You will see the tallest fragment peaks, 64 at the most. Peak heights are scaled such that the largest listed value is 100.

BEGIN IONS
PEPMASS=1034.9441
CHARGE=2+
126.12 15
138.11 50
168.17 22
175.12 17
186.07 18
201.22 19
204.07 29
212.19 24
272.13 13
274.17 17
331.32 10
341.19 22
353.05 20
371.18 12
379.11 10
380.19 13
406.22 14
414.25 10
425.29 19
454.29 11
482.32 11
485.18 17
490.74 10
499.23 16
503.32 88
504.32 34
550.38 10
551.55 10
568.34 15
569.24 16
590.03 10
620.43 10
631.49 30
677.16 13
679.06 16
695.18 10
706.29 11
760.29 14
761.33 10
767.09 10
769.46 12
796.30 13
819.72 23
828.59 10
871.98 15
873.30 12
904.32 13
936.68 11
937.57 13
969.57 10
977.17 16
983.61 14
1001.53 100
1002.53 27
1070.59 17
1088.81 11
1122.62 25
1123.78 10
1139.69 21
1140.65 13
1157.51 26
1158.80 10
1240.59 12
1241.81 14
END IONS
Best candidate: EVSGPNETSS[+79.9663]PGSEKPSGSR (prob. 70%); or EVSGPNETS[+79.9663]SPGSEKPSGSR (prob. 15%); or EVSGPNET[+79.9663]SSPGSEKPSGSR (prob. 10%)
Protein's organism: Mus musculus; Neutral mass: 2067.874 Da
Assignments (top candidate): y1 at 175.12, y4 at 406.22, y5 at 503.32, y6 at 631.49, y7 at 760.29, y10 at 1001.53, y13^2+ at 679.06, y5-H2O at 485.18, y11-H3PO4 at 1070.59, y12-H3PO4 at 1157.51, y17-H3PO4^2+ at 828.59, b8-H2O at 796.30, a2 at 201.22, a9 at 873.30, y9 or b18^2+ at 904.32, y5 M+1 at 504.32, y10 M+1 at 1002.53

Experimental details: Species of origin: Mus musculus. What were the spectra measured on? Orbitrap Fusion Lumos. Fragment m/z values are accurate only to about 0.5.